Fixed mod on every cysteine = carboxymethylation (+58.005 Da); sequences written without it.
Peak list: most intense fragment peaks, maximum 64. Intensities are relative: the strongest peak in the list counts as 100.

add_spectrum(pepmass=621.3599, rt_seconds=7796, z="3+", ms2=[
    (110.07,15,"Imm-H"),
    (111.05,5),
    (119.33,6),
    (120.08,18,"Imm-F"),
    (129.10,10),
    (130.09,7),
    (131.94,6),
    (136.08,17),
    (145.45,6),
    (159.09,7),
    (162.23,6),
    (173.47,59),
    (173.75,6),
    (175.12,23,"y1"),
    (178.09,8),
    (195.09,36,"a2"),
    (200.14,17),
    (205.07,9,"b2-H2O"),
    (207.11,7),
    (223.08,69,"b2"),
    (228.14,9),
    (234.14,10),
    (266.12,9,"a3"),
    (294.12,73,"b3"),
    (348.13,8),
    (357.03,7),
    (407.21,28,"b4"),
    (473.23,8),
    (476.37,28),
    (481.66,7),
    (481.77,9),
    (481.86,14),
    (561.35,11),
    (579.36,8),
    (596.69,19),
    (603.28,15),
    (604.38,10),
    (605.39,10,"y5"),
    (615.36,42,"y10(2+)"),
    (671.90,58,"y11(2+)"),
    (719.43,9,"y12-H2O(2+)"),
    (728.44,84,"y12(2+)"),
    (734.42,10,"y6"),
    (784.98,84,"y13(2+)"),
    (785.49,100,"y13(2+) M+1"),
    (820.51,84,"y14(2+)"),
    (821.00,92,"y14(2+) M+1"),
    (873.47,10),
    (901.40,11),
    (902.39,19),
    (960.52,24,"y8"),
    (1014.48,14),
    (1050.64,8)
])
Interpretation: [Formyl]-GHALLILRPEELGFLR
Estimated confidence: 75%

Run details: Organism of origin: Homo sapiens. Conditions of this sample: material: immortalized podocytes, streptavidin pulldown; treatment: BioID bait Cdc42; genotype: wild type. The digesting enzyme was trypsin. Spectrometer: Orbitrap Fusion.